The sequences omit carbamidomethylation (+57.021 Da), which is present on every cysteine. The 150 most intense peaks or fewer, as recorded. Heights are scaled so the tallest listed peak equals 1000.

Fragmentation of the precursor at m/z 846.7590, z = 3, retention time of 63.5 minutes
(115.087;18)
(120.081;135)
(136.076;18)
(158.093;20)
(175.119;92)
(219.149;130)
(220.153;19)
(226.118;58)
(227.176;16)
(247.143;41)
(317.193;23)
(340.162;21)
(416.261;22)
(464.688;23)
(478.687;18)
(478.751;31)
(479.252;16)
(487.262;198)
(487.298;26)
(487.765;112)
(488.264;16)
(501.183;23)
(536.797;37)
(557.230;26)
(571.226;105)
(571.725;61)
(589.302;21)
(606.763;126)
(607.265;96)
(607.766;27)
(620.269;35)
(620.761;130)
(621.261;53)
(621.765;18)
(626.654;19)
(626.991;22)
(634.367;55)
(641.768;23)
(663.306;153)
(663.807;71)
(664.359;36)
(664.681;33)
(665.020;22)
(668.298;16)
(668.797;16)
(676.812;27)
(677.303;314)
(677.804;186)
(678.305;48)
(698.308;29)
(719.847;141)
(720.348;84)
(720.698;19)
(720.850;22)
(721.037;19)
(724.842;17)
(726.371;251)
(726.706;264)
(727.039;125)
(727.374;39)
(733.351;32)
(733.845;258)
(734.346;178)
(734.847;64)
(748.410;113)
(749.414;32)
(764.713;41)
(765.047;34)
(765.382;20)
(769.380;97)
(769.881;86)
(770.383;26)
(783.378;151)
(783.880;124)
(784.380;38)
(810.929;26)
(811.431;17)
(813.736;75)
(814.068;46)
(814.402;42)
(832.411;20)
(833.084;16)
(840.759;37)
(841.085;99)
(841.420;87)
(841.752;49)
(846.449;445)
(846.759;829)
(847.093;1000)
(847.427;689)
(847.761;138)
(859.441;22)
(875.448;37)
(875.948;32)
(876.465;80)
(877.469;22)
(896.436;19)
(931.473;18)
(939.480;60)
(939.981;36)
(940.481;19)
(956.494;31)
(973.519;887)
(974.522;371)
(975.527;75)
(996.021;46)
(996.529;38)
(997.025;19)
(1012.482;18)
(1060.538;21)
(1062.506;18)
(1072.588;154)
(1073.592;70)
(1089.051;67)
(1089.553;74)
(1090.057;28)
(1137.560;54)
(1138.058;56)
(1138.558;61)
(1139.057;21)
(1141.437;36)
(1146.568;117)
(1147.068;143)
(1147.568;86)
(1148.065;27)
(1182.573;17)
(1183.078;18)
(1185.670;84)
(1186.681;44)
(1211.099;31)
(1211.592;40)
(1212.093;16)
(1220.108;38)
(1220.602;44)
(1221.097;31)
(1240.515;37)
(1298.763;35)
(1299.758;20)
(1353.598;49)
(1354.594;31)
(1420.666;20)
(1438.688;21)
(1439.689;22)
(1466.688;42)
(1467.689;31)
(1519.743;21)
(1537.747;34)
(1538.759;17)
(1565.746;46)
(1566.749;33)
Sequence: VFDGELQEGQVLIVPQNFAVAAR plus a calcium ion in place of two protons (+37.947 Da), site not determined (90%)
From protein: Glycinin G3 (GY3, P11828)
Protein positions: 387-409
Taxon: Glycine max
Peak labels: 120.081 (immonium F), 158.093 (y1-NH3), 175.119 (y1), 219.149 (a2), 220.153 (a2 isotope), 226.118 (int(PQ)), 227.176 (int(LI)), 247.143 (b2), 317.193 (y3), 340.162 (int(PQN)), 416.261 (y4), 478.751 (y9-NH3++), 479.252 (y9-NH3++ isotope), 487.262 (y9++), 487.298 (y5), 487.765 (y9++ isotope), 488.264 (y9++ 2nd isotope), 536.797 (y10++), 634.367 (y6), 726.371 (y20+++), 726.706 (y20+++ isotope), 727.039 (y20+++ 2nd isotope), 727.374 (y20+++ 3rd isotope), 748.410 (y7), 749.414 (y7 isotope), 764.713 (y21+++), 765.047 (y21+++ isotope), 765.382 (y21+++ 2nd isotope), 813.736 (y22+++), 814.068 (y22+++ isotope), 814.402 (y22+++ 2nd isotope), 840.759 (parent-H2O+++), 841.085 (parent-NH3+++), 841.420 (parent-NH3+++ isotope), 841.752 (parent-NH3+++ 2nd isotope), 846.759 (parent+++), 847.093 (parent+++ isotope), 847.427 (parent+++ 2nd isotope), 847.761 (parent+++ 3rd isotope), 859.441 (y8-NH3), 875.448 (y16++), 875.948 (y16++ isotope), 876.465 (y8), 877.469 (y8 isotope), 939.480 (y17++), 939.981 (y17++ isotope), 940.481 (y17++ 2nd isotope), 956.494 (y9-NH3), 973.519 (y9), 974.522 (y9 isotope), 975.527 (y9 2nd isotope), 996.021 (y18++), 996.529 (y18++ isotope), 997.025 (y18++ 2nd isotope), 1060.538 (y19++), 1072.588 (y10), 1073.592 (y10 isotope), 1089.051 (y20++), 1089.553 (y20++ isotope), 1090.057 (y20++ 2nd isotope), 1137.560 (y21-H2O++), 1138.058 (y21-H2O++ isotope), 1138.558 (y21-H2O++ 2nd isotope), 1139.057 (y21-H2O++ 3rd isotope), 1141.437 (b10), 1146.568 (y21++), 1147.068 (y21++ isotope), 1147.568 (y21++ 2nd isotope), 1148.065 (y21++ 3rd isotope), 1185.670 (y11), 1186.681 (y11 isotope), 1211.099 (y22-H2O++), 1211.592 (y22-H2O++ isotope), 1212.093 (y22-H2O++ 2nd isotope), 1220.108 (y22++), 1220.602 (y22++ isotope), 1221.097 (y22++ 2nd isotope), 1240.515 (b11), 1298.763 (y12), 1299.758 (y12 isotope), 1353.598 (b12), 1354.594 (b12 isotope), 1438.688 (a13), 1439.689 (a13 isotope), 1466.688 (b13), 1467.689 (b13 isotope), 1537.747 (a14), 1538.759 (a14 isotope), 1565.746 (b14), 1566.749 (b14 isotope)

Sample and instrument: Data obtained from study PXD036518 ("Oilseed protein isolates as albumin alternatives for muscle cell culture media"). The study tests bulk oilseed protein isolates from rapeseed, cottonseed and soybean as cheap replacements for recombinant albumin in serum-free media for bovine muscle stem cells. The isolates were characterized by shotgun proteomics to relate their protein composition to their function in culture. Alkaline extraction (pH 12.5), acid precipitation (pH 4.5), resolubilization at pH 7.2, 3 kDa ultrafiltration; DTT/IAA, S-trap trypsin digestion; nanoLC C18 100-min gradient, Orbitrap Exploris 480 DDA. The proteins underwent trypsin digestion. Fragmentation: HCD; instrument: Orbitrap Exploris 480.